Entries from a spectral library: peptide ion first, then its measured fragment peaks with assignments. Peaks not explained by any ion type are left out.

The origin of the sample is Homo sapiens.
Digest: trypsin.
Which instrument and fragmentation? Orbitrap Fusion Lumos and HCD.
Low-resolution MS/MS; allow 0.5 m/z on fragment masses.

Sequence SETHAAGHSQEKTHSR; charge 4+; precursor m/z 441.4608
175.14	12	y1
189.14	61	a2
217.18	38	b2
262.13	22	y2
396.28	15	b8^2
399.19	32	y3
482.73	96	y13^3
486.72	35	y8^2
500.28	33	y4
501.44	15	y4 iso1
516.38	75	y14^3
555.36	33	y9^2
583.96	30	y10^2
619.61	38	y11^2
628.33	15	y5
654.96	100	y12^2
757.37	14	y6
Assignment confidence: 99%

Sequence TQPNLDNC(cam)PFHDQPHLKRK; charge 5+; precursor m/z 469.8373
129.13	21	y1-18
230.11	72	b2
387.00	34	y9^3
389.94	56	y6^2
423.29	20	b4-18
431.42	18	y3
441.21	30	b4
544.45	30	y4
554.28	41	b5
555.37	20	b5 iso1
579.98	64	y9^2
598.28	35	y14^3
653.57	30	y10^2
702.13	100	y11^2
778.48	28	y6
Assignment confidence: 99%

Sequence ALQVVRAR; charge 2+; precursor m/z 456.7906
157.09	100	a2
175.10	49	y1
185.11	40	b2
313.16	43	b3
364.87	66	y6^2
412.09	38	b4
600.40	26	y5
728.44	21	y6
738.44	21	b7
Assignment confidence: 95%